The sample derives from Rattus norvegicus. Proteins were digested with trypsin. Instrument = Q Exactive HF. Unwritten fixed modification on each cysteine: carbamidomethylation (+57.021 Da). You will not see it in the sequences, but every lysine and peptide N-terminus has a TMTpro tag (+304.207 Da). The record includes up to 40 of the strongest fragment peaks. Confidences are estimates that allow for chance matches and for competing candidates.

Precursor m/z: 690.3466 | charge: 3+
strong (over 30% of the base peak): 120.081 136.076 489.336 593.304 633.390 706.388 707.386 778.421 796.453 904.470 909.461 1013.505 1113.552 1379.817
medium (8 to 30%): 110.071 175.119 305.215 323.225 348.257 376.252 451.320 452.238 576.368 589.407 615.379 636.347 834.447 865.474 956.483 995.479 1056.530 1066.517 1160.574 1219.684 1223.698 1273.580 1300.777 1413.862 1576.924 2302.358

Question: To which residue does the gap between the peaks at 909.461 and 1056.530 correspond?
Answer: Subtraction gives 147.069, which matches the residue mass of phenylalanine (F) (147.068).

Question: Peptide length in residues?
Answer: 16 residues long.

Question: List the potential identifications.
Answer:
1. ALSGYCGFMAANLYAR: high

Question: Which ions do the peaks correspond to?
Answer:
y(1)	175.119
y(5)	636.347
y(6)	707.386
y(7)	778.421
y(8)	909.461
y(9)	1056.530
y(10)	1113.552
y(11)	1273.580
b(1)	376.252
b(2)	489.336
b(3)	576.368
b(4)	633.390
b(5)	796.453
b(6)	956.483
b(7)	1013.505
b(8)	1160.574
b(4)-18	615.379
a(1)	348.257
immonium F	120.081
immonium Y	136.076
intact tag	305.215

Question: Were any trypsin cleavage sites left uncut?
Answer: None were missed.